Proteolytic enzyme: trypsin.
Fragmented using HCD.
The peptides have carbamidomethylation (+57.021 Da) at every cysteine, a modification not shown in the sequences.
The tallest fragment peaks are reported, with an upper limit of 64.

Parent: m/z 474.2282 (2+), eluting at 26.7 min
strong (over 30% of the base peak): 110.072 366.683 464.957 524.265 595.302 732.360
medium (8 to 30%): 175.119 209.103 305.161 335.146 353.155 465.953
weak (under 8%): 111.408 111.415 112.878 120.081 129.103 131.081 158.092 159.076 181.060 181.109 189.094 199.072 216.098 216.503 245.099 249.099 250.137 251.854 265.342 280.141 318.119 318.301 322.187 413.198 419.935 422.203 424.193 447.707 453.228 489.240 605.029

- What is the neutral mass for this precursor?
  Using (m/z − 1.00728) × 2, the mass is 946.442 Da.

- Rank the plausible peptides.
  SQHAAMFR [99%]

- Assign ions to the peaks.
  {"175.12": "y1", "322.19": "y2", "453.23": "y3", "524.27": "y4", "595.30": "y5", "732.36": "y6", "366.68": "y6^2+", "216.10": "b2", "353.16": "b3", "424.19": "b4", "158.09": "y1-NH3", "305.16": "y2-NH3", "422.20": "y7-NH3^2+", "199.07": "b2-NH3", "335.15": "b3-H2O", "181.11": "internal HA-CO", "209.10": "internal HA", "280.14": "internal HAA", "110.07": "imm H", "120.08": "imm F"}

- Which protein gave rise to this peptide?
  Syntaxin-19 (STX19, Q8N4C7), residues 135 to 142.